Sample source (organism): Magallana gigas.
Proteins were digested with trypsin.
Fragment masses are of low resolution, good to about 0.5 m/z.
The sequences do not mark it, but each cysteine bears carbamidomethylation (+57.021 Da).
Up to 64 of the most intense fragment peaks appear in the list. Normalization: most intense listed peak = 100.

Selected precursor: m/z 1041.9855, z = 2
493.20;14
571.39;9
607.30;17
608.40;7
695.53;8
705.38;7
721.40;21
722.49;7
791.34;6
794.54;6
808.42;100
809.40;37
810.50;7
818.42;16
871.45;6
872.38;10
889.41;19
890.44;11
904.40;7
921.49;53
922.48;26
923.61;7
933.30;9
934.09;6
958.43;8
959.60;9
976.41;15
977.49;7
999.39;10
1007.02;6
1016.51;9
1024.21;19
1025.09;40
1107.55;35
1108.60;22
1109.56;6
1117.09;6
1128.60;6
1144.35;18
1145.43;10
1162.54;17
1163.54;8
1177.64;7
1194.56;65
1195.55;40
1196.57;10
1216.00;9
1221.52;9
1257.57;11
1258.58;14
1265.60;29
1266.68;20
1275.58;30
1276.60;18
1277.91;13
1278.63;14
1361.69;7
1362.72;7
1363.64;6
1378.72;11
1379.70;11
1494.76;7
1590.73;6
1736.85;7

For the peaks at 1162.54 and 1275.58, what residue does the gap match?
The gap equals 113.04 and corresponds to leucine or isoleucine (L/I), which has a residue mass of 113.08.

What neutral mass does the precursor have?
By the relation M = (m/z − 1.00728) × 2, M is 2081.956 Da.

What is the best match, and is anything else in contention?
AFQDQDLASWLSNNGNFR
Posterior probability: 0.99

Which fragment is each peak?
493.20 y4, 607.30 y5, 608.40 y5 M+1, 705.38 b6, 721.40 y6, 722.49 y6 M+1, 791.34 y7-17, 808.42 y7, 809.40 y7 M+1, 818.42 b7, 871.45 b8-18, 872.38 b8-17, 889.41 b8, 890.44 b8 M+1, 904.40 y8-17, 921.49 y8, 922.48 y8 M+1, 958.43 b9-18, 976.41 b9, 977.49 b9 M+1, 1107.55 y9, 1108.60 y9 M+1, 1162.54 b10, 1163.54 b10 M+1, 1177.64 y10-17, 1194.56 y10, 1195.55 y10 M+1, 1257.57 b11-18, 1258.58 b11-17, 1265.60 y11, 1266.68 y11 M+1, 1275.58 b11, 1276.60 b11 M+1, 1361.69 y12-17, 1378.72 y12, 1379.70 y12 M+1, 1590.73 b14, 1736.85 y15

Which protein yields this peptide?
Threonine synthase-like 1 (CGI_10009616, K1PRV2), residues 603 to 620 (shared; other genes: 3).